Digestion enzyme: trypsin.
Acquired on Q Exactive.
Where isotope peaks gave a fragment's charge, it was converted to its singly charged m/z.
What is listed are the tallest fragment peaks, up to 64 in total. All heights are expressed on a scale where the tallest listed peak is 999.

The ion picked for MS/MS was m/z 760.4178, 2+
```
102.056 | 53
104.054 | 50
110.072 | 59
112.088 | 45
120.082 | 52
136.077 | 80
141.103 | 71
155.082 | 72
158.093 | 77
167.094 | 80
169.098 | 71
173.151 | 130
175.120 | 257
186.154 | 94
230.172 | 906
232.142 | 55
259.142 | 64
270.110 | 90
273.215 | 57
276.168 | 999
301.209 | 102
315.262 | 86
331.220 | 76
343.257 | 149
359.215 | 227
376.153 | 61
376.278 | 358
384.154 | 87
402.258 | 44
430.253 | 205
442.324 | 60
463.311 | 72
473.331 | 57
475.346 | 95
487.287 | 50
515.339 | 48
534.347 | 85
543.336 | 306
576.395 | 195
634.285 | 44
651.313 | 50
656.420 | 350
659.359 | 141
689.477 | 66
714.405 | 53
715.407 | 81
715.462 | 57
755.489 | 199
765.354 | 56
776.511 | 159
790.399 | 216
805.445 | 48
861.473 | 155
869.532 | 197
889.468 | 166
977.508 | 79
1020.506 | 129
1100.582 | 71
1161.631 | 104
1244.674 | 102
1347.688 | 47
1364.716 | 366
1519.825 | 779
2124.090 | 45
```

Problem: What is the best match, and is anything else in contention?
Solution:
1) (tmt)-EALLVNPYDTR (near certain, 99%)

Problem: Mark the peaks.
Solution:
m/z 175.120: y1
m/z 276.168: y2
m/z 651.313: y5
m/z 765.354: y6
m/z 977.508: y8
m/z 1161.631: y10
m/z 359.215: b1
m/z 430.253: b2
m/z 543.336: b3
m/z 656.420: b4
m/z 755.489: b5
m/z 869.532: b6
m/z 1244.674: b9
m/z 158.093: y1-NH3
m/z 259.142: y2-NH3
m/z 634.285: y5-NH3
m/z 331.220: a1
m/z 402.258: a2
m/z 515.339: a3
m/z 376.153: PYD internal
m/z 102.056: immonium E
m/z 112.088: immonium R-NH3
m/z 136.077: immonium Y
m/z 230.172: whole tag